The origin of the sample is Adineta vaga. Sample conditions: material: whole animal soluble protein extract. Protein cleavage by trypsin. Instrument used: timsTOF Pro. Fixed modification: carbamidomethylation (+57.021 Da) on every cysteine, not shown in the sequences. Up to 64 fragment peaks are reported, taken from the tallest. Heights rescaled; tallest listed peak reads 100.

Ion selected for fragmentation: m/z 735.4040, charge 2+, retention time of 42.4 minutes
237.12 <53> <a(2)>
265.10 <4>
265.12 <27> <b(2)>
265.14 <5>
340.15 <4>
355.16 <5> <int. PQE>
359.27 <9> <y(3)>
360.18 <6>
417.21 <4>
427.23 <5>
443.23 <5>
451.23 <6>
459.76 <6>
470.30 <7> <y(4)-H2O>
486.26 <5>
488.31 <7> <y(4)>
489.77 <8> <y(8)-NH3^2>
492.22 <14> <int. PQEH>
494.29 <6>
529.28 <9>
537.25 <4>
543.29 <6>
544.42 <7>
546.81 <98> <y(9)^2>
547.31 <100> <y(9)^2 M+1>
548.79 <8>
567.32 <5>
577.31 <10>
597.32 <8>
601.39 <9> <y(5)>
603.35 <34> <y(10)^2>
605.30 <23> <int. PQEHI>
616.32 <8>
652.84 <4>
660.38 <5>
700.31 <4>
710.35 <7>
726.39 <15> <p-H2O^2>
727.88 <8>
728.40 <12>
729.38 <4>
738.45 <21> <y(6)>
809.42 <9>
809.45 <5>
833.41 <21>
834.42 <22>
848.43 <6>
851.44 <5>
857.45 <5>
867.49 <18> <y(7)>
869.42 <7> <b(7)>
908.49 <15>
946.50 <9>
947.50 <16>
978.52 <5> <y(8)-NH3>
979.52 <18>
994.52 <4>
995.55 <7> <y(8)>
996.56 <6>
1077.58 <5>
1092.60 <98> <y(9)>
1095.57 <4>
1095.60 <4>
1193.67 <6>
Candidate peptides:
1. TYIPQEHIEVIK	high
PTMs: none
Formula: C68H108N16O20
Precursor mass error: +0.6 ppm
Bond coverage: 8 of 11
Protein match: Hemimethylated DNA-binding domain-containing protein (XAT740_LOCUS22454, A0A814USP1)
Residues whose order the peaks leave open: T1-Y2, V10-K12